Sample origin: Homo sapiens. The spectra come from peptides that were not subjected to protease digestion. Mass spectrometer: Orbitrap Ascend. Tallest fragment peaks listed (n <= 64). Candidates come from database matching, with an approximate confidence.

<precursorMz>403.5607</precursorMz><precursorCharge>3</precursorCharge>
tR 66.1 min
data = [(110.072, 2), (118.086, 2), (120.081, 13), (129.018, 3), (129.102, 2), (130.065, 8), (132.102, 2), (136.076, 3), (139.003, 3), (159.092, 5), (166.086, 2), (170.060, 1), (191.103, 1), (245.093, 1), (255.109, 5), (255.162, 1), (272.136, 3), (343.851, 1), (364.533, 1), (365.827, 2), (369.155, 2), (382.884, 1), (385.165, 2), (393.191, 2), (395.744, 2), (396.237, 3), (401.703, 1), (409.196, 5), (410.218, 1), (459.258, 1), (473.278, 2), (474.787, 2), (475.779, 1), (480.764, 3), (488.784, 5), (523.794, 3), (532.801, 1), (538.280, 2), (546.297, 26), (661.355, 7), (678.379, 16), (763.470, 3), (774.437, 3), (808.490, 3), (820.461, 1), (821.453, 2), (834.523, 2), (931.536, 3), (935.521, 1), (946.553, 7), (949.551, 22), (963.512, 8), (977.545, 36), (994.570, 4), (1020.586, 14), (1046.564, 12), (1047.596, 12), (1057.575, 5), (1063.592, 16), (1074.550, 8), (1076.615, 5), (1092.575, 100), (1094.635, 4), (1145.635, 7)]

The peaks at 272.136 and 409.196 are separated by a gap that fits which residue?
The step is 137.060; histidine (H) has residue mass 137.059 and matches it.

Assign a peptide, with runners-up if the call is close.
#1 DRHIRIWNV | high, 99%

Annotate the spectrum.
118.086 is y1 | 272.136 is b2 | 409.196 is b3 | 678.379 is b5 | 396.237 is b6++ | 977.545 is b7 | 546.297 is b8++ | 1076.615 is y8-NH3 | 255.109 is b2-NH3 | 661.355 is b5-NH3 | 774.437 is b6-NH3 | 480.764 is b7-NH3++ | 1074.550 is b8-NH3 | 949.551 is a7 | 110.072 is imm(H) | 159.092 is imm(W)

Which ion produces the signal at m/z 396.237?
The peak at m/z 396.237 is assigned to b6++, which represents the first 6 residues (DRHIRI), charge 2+.